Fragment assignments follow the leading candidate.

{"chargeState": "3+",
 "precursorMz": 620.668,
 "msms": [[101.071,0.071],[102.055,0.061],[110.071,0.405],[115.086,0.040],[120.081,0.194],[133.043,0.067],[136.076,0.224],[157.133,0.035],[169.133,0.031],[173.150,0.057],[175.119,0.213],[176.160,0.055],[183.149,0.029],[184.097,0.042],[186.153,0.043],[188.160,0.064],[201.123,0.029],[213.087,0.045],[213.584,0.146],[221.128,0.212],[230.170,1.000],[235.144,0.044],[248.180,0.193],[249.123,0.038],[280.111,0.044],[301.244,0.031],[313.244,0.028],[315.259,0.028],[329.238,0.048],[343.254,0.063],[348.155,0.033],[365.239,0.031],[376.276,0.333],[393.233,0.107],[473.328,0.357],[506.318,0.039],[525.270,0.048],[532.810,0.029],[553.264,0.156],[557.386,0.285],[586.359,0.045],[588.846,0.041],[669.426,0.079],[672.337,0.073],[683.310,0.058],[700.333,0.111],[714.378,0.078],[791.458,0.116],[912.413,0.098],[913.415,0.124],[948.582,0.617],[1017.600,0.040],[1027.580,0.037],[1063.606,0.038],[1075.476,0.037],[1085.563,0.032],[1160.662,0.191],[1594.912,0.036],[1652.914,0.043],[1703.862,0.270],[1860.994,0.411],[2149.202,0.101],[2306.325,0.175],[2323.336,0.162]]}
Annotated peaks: 120.081: imm. F, 133.043: imm. C(cam), 136.076: imm. Y, 230.170: whole tag, 365.239: a1, 376.276: y1, 393.233: b1, 473.328: y2, 525.270: a2, 553.264: b2, 669.426: y4-NH3, 672.337: a3, 700.333: b3, 912.413: b5, 948.582: y6, 1063.606: y7, 1075.476: b6, 1160.662: y8
Possible peptides:
  [TMT6plex]-YC[Carbamidomethyl]FPN[Deamidated]YVGRPK[TMT6plex], 99%
Theoretical neutral mass: 1858.9806 Da
Cleavages seen: 8 of 10
Precursor neutral mass: 1858.982 Da

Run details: The sample originates from Homo sapiens. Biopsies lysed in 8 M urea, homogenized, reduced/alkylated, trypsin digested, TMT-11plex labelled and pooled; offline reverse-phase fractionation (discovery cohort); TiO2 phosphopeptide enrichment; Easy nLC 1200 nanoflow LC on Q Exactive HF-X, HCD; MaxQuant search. Conditions of this sample: material: esophageal biopsy; multiplexed: Barrett's esophagus, paired adjacent normal and non-Barrett's control biopsies. Enzyme used for proteolysis: trypsin. Analysis was carried out on Q Exactive HF-X. Note that fragments of known charge are reported as if singly charged.